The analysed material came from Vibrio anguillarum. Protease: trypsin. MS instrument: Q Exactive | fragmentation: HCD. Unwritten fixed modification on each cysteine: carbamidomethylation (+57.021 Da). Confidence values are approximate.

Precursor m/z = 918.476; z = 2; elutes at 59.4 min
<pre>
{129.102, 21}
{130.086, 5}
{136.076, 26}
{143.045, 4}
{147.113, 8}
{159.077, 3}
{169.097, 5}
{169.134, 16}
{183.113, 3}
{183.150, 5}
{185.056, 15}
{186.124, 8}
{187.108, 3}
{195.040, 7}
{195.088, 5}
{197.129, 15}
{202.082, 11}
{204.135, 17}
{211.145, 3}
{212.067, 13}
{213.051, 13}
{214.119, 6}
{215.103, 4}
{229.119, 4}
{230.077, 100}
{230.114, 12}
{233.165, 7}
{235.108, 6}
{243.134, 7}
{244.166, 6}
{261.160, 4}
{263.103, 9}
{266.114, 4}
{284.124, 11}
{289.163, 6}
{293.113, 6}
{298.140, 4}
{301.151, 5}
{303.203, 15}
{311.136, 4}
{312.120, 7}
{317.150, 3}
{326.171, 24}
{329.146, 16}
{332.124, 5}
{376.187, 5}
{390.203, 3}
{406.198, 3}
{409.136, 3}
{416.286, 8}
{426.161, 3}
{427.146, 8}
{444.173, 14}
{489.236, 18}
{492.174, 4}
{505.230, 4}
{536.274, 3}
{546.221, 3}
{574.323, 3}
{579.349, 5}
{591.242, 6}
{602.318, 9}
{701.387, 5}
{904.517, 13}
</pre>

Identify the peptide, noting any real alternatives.
#1 DNVDFIEVPVEYIVGK (99%)

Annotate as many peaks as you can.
{"147.113": "y1", "204.135": "y2", "303.203": "y3", "416.286": "y4", "579.349": "y5", "904.517": "y8", "230.077": "b2", "329.146": "b3", "444.173": "b4", "591.242": "b5", "129.102": "y1-H2O", "130.086": "y1-NH3", "186.124": "y2-H2O", "187.108": "y2-NH3", "212.067": "b2-H2O", "213.051": "b2-NH3", "311.136": "b3-H2O", "312.120": "b3-NH3", "426.161": "b4-H2O", "427.146": "b4-NH3", "202.082": "a2", "301.151": "a3", "169.134": "int(VP-CO)", "197.129": "int(VP)", "214.119": "int(NV)", "215.103": "int(VD)", "229.119": "int(EV)", "233.165": "int(FI-CO)", "235.108": "int(DF-CO)", "243.134": "int(IE)", "261.160": "int(FI)", "263.103": "int(DF)", "293.113": "int(EY)", "326.171": "int(EVP)", "376.187": "int(DFI)", "390.203": "int(FIE)", "406.198": "int(EYI)", "489.236": "int(PVEY)", "505.230": "int(DFIE)", "602.318": "int(PVEYI)", "701.387": "int(PVEYIV)", "136.076": "imm(Y)"}